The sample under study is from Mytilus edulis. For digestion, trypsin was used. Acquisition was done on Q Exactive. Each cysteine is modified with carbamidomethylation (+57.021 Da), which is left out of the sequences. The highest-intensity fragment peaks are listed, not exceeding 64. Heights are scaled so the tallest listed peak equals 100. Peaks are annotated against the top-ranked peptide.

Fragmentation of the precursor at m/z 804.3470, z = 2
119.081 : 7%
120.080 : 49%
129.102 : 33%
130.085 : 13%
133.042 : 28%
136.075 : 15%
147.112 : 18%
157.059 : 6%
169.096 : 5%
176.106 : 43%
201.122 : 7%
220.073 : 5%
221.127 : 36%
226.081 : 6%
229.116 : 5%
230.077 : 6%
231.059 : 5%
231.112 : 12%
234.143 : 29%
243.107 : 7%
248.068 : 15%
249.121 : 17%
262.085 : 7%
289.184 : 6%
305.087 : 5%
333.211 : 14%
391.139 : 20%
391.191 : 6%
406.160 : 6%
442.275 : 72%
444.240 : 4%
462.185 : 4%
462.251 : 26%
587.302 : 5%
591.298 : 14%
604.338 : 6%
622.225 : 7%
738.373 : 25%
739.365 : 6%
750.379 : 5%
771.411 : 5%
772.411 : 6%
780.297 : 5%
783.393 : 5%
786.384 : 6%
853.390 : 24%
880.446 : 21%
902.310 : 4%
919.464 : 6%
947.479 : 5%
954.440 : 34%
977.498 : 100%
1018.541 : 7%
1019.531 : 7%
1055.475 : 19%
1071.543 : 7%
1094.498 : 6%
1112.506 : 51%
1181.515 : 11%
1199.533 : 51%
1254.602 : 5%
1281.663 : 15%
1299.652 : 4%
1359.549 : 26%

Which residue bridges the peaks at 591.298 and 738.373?
The gap equals 147.075 and corresponds to phenylalanine (F), which has a residue mass of 147.068.

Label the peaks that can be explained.
120.080 imm. F, 129.102 y1-18, 130.085 y1-17, 133.042 imm. C(cam), 147.112 y1, 201.122 int. EV-28, 220.073 int. CS-28, 221.127 a2, 229.116 int. EV, 231.112 b2-18, 234.143 y2, 248.068 int. CS, 249.121 b2, 262.085 int. TC, 305.087 int. CSG, 333.211 y3, 391.139 b3-18, 406.160 int. FEE, 444.240 y4-18, 462.251 y4, 591.298 y5, 738.373 y6, 853.390 y7, 954.440 y8, 1055.475 y9, 1094.498 y10-18, 1112.506 y10, 1181.515 y11-18, 1199.533 y11, 1359.549 y12

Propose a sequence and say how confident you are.
1. FTCSGTTDFEEVSK (99%)

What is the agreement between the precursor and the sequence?
Computed m/z 804.3483, giving -1.7 ppm error.